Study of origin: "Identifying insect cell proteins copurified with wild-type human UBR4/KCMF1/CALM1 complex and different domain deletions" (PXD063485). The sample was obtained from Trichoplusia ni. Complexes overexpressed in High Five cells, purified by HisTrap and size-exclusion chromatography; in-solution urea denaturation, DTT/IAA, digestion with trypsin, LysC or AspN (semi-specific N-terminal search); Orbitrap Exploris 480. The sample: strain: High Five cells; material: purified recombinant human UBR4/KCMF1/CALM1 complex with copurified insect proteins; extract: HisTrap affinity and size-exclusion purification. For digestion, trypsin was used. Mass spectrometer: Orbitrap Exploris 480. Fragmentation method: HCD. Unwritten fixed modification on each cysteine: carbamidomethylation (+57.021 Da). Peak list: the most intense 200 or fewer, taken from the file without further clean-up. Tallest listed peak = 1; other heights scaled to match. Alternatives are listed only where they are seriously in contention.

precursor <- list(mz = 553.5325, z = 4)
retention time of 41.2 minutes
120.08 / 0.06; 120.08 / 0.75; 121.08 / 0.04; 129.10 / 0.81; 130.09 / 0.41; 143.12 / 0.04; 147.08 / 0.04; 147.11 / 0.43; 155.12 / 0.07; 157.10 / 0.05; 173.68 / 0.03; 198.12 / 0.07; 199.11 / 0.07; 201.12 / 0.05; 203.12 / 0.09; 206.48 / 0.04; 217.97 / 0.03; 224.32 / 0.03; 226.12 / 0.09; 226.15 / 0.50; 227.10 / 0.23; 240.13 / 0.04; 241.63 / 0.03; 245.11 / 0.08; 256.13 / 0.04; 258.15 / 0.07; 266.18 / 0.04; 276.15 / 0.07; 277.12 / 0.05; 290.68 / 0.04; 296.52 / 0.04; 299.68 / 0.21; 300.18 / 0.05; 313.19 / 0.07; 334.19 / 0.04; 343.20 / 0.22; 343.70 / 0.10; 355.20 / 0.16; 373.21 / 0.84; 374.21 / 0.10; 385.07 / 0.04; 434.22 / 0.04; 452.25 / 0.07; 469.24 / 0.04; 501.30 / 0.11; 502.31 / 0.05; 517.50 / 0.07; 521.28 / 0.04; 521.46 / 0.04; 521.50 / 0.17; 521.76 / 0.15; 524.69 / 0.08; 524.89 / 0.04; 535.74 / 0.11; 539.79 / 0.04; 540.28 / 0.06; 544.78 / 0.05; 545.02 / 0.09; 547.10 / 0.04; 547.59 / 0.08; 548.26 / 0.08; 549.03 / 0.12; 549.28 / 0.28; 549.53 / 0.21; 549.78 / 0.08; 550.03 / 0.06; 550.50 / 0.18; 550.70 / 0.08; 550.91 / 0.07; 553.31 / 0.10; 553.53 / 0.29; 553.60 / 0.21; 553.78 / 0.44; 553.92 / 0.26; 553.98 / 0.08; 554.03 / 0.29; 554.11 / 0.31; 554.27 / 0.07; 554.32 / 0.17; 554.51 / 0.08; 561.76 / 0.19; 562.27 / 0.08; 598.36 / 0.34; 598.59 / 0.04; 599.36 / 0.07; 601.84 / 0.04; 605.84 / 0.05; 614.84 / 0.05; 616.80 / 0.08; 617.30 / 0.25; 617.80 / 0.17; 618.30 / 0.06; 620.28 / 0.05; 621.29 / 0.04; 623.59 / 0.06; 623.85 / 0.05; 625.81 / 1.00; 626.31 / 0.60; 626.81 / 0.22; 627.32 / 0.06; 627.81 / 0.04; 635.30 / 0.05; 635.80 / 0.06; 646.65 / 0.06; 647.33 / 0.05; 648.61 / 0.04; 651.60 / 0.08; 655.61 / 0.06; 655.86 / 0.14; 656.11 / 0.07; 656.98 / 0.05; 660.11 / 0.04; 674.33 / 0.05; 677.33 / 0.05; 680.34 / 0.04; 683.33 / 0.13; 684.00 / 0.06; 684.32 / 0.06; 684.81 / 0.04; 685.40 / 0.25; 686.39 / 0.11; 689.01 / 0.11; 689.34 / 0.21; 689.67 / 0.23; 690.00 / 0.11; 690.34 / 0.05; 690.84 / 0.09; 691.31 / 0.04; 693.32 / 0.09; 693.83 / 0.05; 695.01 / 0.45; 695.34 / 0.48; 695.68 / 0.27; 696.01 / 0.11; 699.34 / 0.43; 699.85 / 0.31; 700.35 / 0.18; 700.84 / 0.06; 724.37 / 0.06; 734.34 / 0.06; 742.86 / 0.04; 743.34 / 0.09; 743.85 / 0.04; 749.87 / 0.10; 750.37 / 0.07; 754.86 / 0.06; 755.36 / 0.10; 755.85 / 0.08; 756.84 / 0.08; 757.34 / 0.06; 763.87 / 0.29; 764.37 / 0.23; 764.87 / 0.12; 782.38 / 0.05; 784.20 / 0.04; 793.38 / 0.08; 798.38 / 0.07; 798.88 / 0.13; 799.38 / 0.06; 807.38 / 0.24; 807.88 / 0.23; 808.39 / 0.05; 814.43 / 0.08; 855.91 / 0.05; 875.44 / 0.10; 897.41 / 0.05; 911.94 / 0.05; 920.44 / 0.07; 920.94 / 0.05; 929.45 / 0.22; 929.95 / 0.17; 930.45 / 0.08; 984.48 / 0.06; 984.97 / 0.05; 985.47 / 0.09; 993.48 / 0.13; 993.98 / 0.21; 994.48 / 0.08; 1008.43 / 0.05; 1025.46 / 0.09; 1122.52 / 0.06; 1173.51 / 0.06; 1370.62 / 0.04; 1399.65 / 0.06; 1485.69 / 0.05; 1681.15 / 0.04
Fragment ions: 147.11 y1 +K, 276.15 y2 +E, 373.21 y3 +P, 501.30 y4 +K, 598.36 y5 +P, 299.68 y5^2, 343.20 y6^2 +S, 814.43 y7 +E, 929.45 y16^2, 993.48 y17^2 +Q, 695.01 y18^3 +P, 521.50 y18^4, 226.15 b2 +KP, 469.24 b4 +QD, 539.79 b9^2, 625.81 b11^2 +GD, 699.34 b12^2 +F, 763.87 b13^2 +E, 807.38 b14^2 +S, 855.91 b15^2 +P, 689.01 b18^3 +KPE, 129.10 y1-H2O, 130.09 y1-NH3, 258.15 y2-H2O, 355.20 y3-H2O, 290.68 y5-H2O^2, 334.19 y6-H2O^2, 920.44 y16-H2O^2, 984.48 y17-H2O^2, 226.12 b4-H2O^2, 616.80 b11-H2O^2, 617.30 b11-NH3^2, 690.84 b12-NH3^2, 754.86 b13-H2O^2, 755.36 b13-NH3^2, 798.38 b14-H2O^2, 549.03 parent-H2O^4, 549.28 parent-NH3^4, 553.53 parent^4, 199.11 PE-CO internal, 227.10 PE internal, 277.12 FE internal, 313.19 SPK internal, 452.25 PKPE internal, 724.37 PQDNLR internal, 120.08 immonium F, 121.08 immonium F 13C, 300.18 y5^2 13C, 343.70 y6^2 13C, 374.21 y3 13C, 502.31 y4 13C, 521.76 y18^4 13C, 549.53 parent-NH3^4 13C, 549.78 parent-NH3^4 13C2, 550.03 parent-NH3^4 13C3, 553.78 parent^4 13C, 599.36 y5 13C, 617.80 b11-NH3^2 13C, 618.30 b11-NH3^2 13C2, 626.31 b11^2 13C, 626.81 b11^2 13C2, 627.32 b11^2 13C3, 689.34 b18^3 13C, 689.67 b18^3 13C2, 690.00 b18^3 13C3, 695.34 y18^3 13C, 695.68 y18^3 13C2, 696.01 y18^3 13C3, 699.85 b12^2 13C, 700.35 b12^2 13C2, 700.84 b12^2 13C3, 755.85 b13-NH3^2 13C, 764.37 b13^2 13C, 764.87 b13^2 13C2, 798.88 b14-H2O^2 13C, 799.38 b14-H2O^2 13C2, 807.88 b14^2 13C, 808.39 b14^2 13C2, 920.94 y16-H2O^2 13C, 929.95 y16^2 13C, 930.45 y16^2 13C2, 984.97 y17-H2O^2 13C, 985.47 y17-H2O^2 13C2, 993.98 y17^2 13C, 994.48 y17^2 13C2
Candidate: KPQDNLRPEGDFESPKPEK (prob. 99%)
Modifications: none
Chemical formula: C96H151N27O33
Monoisotopic mass: 2210.0968 Da
Share of listed intensity explained: 69%
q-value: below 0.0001
From protein: Titin isoform X1 (LOC113495447, A0A7E5VNR1)